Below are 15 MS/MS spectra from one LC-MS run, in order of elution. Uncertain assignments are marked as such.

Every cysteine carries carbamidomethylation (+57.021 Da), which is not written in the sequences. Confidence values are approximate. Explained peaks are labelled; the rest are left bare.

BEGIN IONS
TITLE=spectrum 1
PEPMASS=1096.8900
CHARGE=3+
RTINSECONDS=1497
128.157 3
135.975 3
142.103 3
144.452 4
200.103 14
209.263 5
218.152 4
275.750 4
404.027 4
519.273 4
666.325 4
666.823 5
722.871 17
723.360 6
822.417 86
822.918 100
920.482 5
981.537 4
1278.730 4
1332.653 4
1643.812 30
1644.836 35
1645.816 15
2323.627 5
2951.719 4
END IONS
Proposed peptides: not identified
Neutral mass: 3287.648 Da

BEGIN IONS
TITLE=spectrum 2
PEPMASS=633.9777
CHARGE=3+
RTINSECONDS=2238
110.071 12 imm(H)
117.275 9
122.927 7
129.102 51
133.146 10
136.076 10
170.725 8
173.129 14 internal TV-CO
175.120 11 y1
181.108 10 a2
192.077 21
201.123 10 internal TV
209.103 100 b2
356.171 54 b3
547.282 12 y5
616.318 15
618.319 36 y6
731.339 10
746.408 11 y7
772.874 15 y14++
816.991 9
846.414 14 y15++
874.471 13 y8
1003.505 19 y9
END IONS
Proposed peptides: {"AHFPEDTVEQKAESVGR": 0.99}
Precursor error: -0.5 ppm
From protein: Medium-chain acyl-CoA ligase ACSF2, mitochondrial (ACSF2, Q96CM8)
Neutral mass: 1898.911 Da
Specificity: one end was not made by the enzyme

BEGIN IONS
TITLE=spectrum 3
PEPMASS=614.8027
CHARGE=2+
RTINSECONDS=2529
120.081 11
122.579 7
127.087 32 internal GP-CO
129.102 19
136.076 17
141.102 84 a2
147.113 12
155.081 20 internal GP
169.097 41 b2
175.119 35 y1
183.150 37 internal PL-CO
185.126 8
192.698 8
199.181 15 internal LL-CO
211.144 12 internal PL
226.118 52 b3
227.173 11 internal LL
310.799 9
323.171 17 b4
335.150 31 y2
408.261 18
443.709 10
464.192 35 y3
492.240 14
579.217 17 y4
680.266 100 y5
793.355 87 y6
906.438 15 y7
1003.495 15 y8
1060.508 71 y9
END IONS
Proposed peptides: {"[+26.0157]-AAGPLLTDECR": 0.85, "another sequence or form": 0.15}
Precursor error: -0.8 ppm
From protein: ADP-ribose glycohydrolase MACROD1 (MACROD1, Q9BQ69)
Neutral mass: 1227.591 Da

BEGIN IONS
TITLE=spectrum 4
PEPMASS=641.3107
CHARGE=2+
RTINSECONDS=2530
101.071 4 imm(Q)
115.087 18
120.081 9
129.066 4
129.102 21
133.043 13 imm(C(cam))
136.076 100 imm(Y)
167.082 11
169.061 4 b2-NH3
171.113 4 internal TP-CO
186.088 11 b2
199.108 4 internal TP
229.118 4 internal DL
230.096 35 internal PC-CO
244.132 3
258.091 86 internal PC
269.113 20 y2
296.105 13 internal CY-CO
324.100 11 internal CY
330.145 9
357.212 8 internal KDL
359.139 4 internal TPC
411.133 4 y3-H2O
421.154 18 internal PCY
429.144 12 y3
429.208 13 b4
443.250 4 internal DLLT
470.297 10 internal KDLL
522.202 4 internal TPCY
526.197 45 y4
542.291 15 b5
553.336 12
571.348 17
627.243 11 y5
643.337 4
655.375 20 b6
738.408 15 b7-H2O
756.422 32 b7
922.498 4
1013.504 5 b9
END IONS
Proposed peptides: {"GQKDLLTPCYS": 0.99}
Precursor error: -0.2 ppm
From protein: Beta-hexosaminidase subunit beta (HEXB, P07686)
Neutral mass: 1280.607 Da
Specificity: one end was not made by the enzyme

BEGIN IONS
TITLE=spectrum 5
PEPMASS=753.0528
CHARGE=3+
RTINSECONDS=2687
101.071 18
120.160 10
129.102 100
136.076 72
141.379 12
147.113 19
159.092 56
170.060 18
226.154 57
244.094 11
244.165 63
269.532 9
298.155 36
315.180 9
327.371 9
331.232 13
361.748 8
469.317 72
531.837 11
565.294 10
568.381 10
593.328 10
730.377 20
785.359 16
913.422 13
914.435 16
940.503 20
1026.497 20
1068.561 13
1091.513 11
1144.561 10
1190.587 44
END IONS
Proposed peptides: no peptide assigned
Neutral mass: 2256.137 Da

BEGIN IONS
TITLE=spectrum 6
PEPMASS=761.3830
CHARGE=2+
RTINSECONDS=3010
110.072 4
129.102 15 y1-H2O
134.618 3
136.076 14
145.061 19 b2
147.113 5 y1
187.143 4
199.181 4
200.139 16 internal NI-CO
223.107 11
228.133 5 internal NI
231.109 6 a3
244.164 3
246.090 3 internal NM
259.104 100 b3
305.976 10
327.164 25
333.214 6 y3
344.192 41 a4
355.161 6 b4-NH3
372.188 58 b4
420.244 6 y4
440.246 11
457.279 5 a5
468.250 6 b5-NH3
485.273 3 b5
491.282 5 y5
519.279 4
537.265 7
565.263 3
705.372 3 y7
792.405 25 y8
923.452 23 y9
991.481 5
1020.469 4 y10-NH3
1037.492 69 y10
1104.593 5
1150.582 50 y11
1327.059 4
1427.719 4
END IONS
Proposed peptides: {"SGNIINMSS[+27.9949]VASSVK": 0.80, "SGNIINMS[+27.9949]SVASSVK": 0.05, "another sequence or form": 0.15}
From protein: Dehydrogenase/reductase SDR family member 6 (BDH2, Q9BUT1)
Neutral mass: 1520.751 Da

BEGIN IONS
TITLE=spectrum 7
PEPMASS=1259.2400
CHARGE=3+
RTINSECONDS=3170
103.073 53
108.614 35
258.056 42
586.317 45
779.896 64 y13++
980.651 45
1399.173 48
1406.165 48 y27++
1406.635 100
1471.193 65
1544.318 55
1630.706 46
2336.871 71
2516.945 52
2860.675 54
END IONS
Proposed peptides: {"SGEELDGFEGEASSTSMISGASSPYQPTTEPVSQRR at M+1": 0.55, "another sequence or form": 0.45}
Neutral mass: 3774.698 Da (M+1 peak)

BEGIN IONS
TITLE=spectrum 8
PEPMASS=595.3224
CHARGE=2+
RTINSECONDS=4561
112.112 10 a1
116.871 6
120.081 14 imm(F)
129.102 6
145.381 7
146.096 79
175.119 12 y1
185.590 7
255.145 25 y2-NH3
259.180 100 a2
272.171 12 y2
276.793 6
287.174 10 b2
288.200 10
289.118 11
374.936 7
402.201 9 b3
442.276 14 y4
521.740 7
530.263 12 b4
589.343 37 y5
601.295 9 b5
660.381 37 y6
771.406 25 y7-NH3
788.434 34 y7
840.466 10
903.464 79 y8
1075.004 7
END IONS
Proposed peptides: {"[+26.0157]-LFDQAFGLPR": 0.90}
Precursor error: +0.9 ppm
From protein: Heat shock protein beta-1 (HSPB1, P04792)
Neutral mass: 1188.630 Da

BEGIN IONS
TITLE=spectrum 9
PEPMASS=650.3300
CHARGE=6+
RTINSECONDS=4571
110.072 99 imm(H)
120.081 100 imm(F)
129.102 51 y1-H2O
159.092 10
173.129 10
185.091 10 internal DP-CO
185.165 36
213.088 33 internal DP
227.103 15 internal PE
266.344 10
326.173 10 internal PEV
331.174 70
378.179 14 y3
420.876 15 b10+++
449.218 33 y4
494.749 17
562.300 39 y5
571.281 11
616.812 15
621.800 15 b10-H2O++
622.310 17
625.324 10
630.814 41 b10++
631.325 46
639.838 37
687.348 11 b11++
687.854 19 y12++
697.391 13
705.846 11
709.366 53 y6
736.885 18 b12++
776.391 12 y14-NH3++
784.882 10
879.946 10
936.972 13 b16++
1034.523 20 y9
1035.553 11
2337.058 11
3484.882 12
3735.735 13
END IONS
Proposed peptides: {"HKEFFSLFSHIVLGDDPEVQHGKPDPDIFLACAK at M+3": 0.85, "another sequence or form": 0.15}
From protein: Pseudouridine-5'-phosphatase (PUDP, Q08623)
Neutral mass: 3895.936 Da (M+3 peak)

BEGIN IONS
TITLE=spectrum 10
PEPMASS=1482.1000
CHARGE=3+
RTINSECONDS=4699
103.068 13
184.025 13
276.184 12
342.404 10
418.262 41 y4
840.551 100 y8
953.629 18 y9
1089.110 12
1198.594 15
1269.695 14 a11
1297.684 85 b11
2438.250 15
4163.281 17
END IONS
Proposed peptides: {"WSLEALNRDLVPTGVLVTN[+0.9840]GDYDQEQFADNQIPLLVIGTK at M+1": 0.35, "WSLEALNRDLVPTGVLVTNGDYDQEQFADNQIPLLVIGTK at M+2": 0.15, "WSLEALNRDLVPTGVLVTNGDYDQEQFADN[+0.9840]QIPLLVIGTK at M+1": 0.05, "another sequence or form": 0.45}
Neutral mass: 4443.278 Da (M+1 peak)

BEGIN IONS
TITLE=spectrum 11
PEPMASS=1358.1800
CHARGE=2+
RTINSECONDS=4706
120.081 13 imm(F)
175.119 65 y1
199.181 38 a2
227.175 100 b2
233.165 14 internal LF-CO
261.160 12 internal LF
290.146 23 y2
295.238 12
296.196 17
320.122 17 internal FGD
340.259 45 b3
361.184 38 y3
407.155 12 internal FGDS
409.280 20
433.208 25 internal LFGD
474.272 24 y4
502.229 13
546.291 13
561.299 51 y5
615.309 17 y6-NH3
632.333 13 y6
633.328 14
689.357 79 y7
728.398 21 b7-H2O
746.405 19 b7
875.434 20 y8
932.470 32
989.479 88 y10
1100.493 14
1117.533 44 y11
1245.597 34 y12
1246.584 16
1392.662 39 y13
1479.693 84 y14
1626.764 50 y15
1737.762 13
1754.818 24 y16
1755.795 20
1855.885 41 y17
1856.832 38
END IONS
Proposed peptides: {"LLLFGDSITQFSFQQGGWGASLADR at M+1": 0.85, "another sequence or form": 0.15}
From protein: Isoamyl acetate-hydrolyzing esterase 1 homolog (IAH1, Q2TAA2)
Neutral mass: 2714.345 Da (M+1 peak)

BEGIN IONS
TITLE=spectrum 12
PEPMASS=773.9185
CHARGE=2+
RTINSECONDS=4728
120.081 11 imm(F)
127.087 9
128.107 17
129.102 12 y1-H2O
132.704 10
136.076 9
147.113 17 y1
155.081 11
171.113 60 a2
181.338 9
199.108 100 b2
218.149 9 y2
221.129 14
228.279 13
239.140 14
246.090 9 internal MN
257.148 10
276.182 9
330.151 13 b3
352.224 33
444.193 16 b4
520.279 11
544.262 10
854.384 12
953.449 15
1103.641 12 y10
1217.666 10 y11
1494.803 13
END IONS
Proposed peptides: {"[+26.0157]-TAMNVNDLFLAIAK": 0.40, "another sequence or form": 0.60}
Neutral mass: 1545.822 Da

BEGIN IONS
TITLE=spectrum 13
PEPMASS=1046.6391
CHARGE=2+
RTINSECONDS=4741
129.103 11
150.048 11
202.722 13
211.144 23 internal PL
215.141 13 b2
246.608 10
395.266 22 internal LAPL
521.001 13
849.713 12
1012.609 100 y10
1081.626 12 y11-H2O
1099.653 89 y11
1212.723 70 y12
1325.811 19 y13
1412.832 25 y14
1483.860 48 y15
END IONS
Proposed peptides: {"TLAPLLASLLSPGSVLVLSAR[+14.0157]": 0.35, "another sequence or form": 0.65}
Neutral mass: 2091.264 Da

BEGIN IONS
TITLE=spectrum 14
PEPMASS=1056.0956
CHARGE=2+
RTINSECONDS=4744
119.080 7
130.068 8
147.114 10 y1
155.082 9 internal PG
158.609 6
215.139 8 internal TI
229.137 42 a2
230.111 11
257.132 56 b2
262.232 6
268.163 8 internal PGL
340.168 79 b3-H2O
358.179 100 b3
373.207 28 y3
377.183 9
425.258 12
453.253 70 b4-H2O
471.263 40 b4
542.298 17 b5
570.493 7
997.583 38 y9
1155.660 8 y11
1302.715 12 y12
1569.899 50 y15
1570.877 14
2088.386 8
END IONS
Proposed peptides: {"[+26.0157]-VMTIAPGLFGTPLLTSLPEK": 0.40, "another sequence or form": 0.60}
Neutral mass: 2110.177 Da

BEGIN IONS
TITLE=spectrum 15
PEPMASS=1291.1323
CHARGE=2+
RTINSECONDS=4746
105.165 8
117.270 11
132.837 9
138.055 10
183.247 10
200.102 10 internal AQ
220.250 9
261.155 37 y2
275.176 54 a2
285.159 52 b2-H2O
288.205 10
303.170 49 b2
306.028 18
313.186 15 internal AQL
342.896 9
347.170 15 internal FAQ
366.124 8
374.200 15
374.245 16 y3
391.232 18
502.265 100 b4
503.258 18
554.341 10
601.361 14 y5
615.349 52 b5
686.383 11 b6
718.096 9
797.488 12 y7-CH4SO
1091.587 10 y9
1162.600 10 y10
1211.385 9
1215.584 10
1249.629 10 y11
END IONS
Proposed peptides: {"[+42.0106]-LFAQLAGDDMEVSATELM[+15.9949]NILNK": 0.40, "another sequence or form": 0.60}
Neutral mass: 2580.250 Da

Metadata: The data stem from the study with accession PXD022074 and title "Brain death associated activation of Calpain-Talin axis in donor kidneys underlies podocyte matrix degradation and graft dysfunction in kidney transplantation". Organism(s): Homo sapiens. Sample details: run type: fraction series; material: kidney cortex biopsy, pooled; fraction: gel slice 19. Peptides were generated by digestion with trypsin. Acquired on Q Exactive HF.